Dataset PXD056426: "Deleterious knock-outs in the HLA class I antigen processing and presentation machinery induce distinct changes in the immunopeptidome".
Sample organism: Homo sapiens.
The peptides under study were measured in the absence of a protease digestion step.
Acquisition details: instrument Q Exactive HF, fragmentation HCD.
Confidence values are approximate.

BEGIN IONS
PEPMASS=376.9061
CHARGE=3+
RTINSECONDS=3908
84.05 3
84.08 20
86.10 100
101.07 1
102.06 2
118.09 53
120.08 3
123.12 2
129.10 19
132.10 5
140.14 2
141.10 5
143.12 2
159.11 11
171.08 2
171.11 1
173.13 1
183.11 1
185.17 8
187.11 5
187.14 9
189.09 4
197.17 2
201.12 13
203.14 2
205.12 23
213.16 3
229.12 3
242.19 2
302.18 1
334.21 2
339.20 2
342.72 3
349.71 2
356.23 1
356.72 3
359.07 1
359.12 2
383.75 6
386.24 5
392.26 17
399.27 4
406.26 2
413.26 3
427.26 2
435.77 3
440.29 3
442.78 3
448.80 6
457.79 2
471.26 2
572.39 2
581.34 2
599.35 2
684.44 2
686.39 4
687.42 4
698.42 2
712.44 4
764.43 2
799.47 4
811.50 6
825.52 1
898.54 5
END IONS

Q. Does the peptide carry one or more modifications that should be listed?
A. None to report.

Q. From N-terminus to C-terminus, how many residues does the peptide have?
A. The peptide has 10 residues.

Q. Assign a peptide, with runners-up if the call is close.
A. {"KLNKDIVISV": "high, 99%"}

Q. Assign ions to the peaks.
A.
84.08 immonium K-NH3
86.10 immonium L/I
118.09 y1
173.13 internal IS-CO
183.11 internal IS-H2O
185.17 internal IV-CO
187.11 y2-H2O
201.12 internal IS
205.12 y2
213.16 internal IV
229.12 internal DI
242.19 b2
339.20 b3-NH3
356.23 b3
356.72 b6++
406.26 b7++
471.26 internal LNKD
581.34 b5-H2O
599.35 b5
684.44 a6
712.44 b6
811.50 b7